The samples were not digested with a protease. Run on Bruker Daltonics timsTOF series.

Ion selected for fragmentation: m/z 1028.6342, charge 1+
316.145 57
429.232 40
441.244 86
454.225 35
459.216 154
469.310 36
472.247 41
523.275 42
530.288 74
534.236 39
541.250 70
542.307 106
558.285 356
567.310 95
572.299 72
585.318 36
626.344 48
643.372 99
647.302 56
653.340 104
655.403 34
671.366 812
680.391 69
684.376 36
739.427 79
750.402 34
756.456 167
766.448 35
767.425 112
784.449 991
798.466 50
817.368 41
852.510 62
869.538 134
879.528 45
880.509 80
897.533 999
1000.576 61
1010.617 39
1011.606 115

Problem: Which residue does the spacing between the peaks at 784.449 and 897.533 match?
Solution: Difference 113.084, in line with leucine or isoleucine (L/I) (residue mass 113.084).

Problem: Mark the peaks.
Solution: b5 = 572.30 | b6 = 671.37 | b7 = 784.45 | b8 = 897.53 | b7-H2O = 766.45 | b8-H2O = 879.53 | a6 = 643.37 | a7 = 756.46 | a8 = 869.54 | p-H2O = 1010.62 | p-NH3 = 1011.61 | int. ELIC = 459.22

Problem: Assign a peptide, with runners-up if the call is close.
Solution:
  IELICVILL - strong, 90%
  LKNVSELII - very weak, 5%
Different peptides fit this precursor.

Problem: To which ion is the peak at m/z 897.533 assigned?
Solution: That peak, m/z 897.533, is b8: the first 8 residues (IELICVIL), charge 1+.